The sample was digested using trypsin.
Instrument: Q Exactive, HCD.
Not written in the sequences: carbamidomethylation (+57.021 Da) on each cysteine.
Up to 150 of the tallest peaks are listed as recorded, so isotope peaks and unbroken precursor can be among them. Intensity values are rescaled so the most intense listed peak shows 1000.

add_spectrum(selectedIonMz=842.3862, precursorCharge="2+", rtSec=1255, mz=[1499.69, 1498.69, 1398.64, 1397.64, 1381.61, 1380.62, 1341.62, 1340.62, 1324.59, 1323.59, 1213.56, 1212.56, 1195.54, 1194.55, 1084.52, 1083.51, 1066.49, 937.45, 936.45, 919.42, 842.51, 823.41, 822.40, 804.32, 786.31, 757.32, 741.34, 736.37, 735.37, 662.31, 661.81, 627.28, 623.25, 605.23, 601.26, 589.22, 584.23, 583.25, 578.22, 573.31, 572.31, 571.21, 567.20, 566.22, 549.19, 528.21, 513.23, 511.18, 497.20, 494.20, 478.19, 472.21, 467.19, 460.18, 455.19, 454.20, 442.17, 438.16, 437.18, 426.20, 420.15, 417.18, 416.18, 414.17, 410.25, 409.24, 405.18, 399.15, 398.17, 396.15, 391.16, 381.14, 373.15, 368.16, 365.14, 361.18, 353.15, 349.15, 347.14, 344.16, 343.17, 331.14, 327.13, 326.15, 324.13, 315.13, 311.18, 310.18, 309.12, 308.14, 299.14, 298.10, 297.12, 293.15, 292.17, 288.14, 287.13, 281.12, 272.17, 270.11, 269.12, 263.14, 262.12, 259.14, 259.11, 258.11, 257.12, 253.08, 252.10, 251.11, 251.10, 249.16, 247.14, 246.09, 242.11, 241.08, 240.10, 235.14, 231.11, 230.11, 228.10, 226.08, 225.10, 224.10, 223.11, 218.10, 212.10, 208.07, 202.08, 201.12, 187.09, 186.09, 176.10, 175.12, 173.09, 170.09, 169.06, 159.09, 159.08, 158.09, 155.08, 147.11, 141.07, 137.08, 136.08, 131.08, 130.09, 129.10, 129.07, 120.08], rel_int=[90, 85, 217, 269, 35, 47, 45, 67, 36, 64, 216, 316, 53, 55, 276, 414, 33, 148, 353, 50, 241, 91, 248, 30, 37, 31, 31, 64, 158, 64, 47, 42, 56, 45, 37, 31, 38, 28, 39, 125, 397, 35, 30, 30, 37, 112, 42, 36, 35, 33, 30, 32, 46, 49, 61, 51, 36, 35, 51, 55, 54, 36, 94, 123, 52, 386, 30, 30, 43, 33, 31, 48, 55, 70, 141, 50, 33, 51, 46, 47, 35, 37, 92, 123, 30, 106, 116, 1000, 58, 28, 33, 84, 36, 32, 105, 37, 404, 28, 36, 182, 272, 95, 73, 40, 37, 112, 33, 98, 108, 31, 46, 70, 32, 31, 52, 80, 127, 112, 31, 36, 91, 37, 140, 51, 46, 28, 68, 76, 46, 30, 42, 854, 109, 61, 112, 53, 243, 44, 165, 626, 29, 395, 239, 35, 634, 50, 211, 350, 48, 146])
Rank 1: NATGQEFNSYYVYK
Confidence: firm, 99%
PTMs: none
Chemical formula: C77H106N18O25
Theoretical neutral mass: 1682.7577 Da
Precursor error: +0.1 ppm
Explained intensity: 81%
Order not fixed by the main ion series: N1-A2
Annotated peaks: 120.08 -> imm F | 129.10 -> y1-H2O | 130.09 -> y1-NH3 | 131.08 -> int TG-CO | 136.08 -> imm Y | 137.08 -> imm Y iso1 | 141.07 -> int TG-H2O | 147.11 -> y1 | 155.08 -> int AT-H2O | 158.09 -> a2 | 159.08 -> int TG | 169.06 -> b2-NH3 | 173.09 -> int AT | 186.09 -> b2 | 187.09 -> b2 iso1 | 202.08 -> int NS | 212.10 -> int ATG-H2O | 223.11 -> int SY-CO | 230.11 -> int ATG | 235.14 -> int YV-CO | 240.10 -> int QE-H2O | 251.10 -> int SY | 258.11 -> int QE | 259.14 -> a3 | 262.12 -> int FN | 263.14 -> int YV | 269.12 -> b3-H2O | 270.11 -> b3-NH3 | 287.13 -> b3 | 288.14 -> b3 iso1 | 292.17 -> y2-H2O | 293.15 -> y2-NH3 | 297.12 -> int GQE-H2O | 310.18 -> y2 | 311.18 -> y2 iso1 | 315.13 -> int GQE | 326.15 -> b4-H2O | 327.13 -> b4-NH3 | 331.14 -> int FNS-H2O | 344.16 -> b4 | 347.14 -> int NSY-H2O | 349.15 -> int FNS | 365.14 -> int NSY | 373.15 -> int EFN-H2O | 391.16 -> int EFN | 396.15 -> int SYY-H2O | 405.18 -> int QEF | 409.24 -> y3 | 410.25 -> y3 iso1 | 414.17 -> int SYY | 416.18 -> int TGQE | 417.18 -> int TGQE iso1 | 426.20 -> int YYV | 454.20 -> b5-H2O | 455.19 -> b5-NH3 | 472.21 -> b5 | 478.19 -> int EFNS | 513.23 -> int SYYV | 528.21 -> int NSYY | 572.31 -> y4 | 573.31 -> y4 iso1 | 583.25 -> b6-H2O | 584.23 -> b6-NH3 | 601.26 -> b6 | 661.81 -> y10-H2O^2+ | 662.31 -> y10-H2O^2+ iso1 | 735.37 -> y5 | 736.37 -> y5 iso1 | 822.40 -> y6 | 823.41 -> y6 iso1 | 919.42 -> y7-NH3 | 936.45 -> y7 | 937.45 -> y7 iso1 | 1066.49 -> y8-NH3 | 1083.51 -> y8 | 1084.52 -> y8 iso1 | 1194.55 -> y9-H2O | 1212.56 -> y9 | 1213.56 -> y9 iso1 | 1323.59 -> y10-NH3 | 1324.59 -> y10-NH3 iso1 | 1340.62 -> y10 | 1341.62 -> y10 iso1 | 1380.62 -> y11-NH3 | 1381.61 -> y11-NH3 iso1 | 1397.64 -> y11 | 1398.64 -> y11 iso1 | 1498.69 -> y12 | 1499.69 -> y12 iso1